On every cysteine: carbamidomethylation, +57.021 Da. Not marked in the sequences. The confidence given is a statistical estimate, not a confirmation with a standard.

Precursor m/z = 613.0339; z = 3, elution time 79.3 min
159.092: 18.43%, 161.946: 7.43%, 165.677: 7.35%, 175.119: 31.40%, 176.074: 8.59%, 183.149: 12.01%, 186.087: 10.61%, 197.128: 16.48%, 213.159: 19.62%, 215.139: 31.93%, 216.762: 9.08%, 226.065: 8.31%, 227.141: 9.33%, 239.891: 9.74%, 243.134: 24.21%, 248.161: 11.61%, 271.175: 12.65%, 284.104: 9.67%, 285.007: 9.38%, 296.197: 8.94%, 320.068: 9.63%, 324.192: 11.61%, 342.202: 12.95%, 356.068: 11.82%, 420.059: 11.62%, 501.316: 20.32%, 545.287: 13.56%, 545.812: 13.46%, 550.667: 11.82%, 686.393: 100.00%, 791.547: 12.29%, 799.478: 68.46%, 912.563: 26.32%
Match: EIVLTAGQLILGQGGVIR
Probability correct: 90%
Chemical formula: C82H145N23O24
Precursor error: -1.9 ppm
Bonds covered: 7 of 17
Source protein: 37S ribosomal protein MRP17, mitochondrial (MMYC01_201250, A0A175WG49)
Location: 15-32
Protein's organism: Madurella mycetomatis
Observed mass: 1836.080 Da
Order taken from the database: E1-I2, L4-L9, G12-Q13, G14-I17
Ion assignments:
y1 175.119
int. GQ 186.087
int. IV 213.159
a2 215.139
b2 243.134
y2-NH3 271.175
b3-H2O 324.192
b3 342.202
y5 501.316
y7 686.393
y8 799.478
y9 912.563

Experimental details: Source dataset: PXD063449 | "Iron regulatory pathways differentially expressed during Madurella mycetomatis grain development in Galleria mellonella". The sample material stems from Madurella mycetomatis. Conditions of this sample: strain: MM55; material: mycelia; treatment: iron limitation; time: 7 days; medium: iron-deplete yeast nitrogen base with glucose and glutamine, pH 6.5; extract: SDS lysate, FASP tryptic digest. The peptides result from digestion with trypsin. The spectra come from Q Exactive, and fragmentation was by HCD.